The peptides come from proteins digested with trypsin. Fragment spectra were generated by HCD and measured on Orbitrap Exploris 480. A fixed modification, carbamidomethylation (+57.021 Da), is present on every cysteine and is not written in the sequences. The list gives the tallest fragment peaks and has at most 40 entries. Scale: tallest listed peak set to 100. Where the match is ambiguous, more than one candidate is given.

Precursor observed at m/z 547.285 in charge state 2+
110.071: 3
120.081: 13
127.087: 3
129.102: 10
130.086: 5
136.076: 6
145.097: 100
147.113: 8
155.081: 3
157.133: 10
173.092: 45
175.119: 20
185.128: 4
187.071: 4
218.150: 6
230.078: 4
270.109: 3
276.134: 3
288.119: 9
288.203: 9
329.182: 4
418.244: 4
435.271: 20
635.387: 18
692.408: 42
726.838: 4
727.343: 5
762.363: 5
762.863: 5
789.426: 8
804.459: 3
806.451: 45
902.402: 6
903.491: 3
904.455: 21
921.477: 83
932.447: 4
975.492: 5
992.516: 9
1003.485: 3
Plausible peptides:
#1 TADNGSLFLR [secure, 99%]
Chemical formula: C47H76N14O16
Bond coverage: 8 of 9
Neutral mass: 1092.555 Da
Ion assignments: 120.081 -> immonium F, 145.097 -> a2, 155.081 -> b2-18, 173.092 -> b2, 175.119 -> y1, 187.071 -> int. AD, 230.078 -> int. DN, 270.109 -> b3-18, 288.119 -> b3, 288.203 -> y2, 418.244 -> y3-17, 435.271 -> y3, 635.387 -> y5, 692.408 -> y6, 789.426 -> y7-17, 806.451 -> y7, 904.455 -> y8-17, 921.477 -> y8, 975.492 -> y9-17, 992.516 -> y9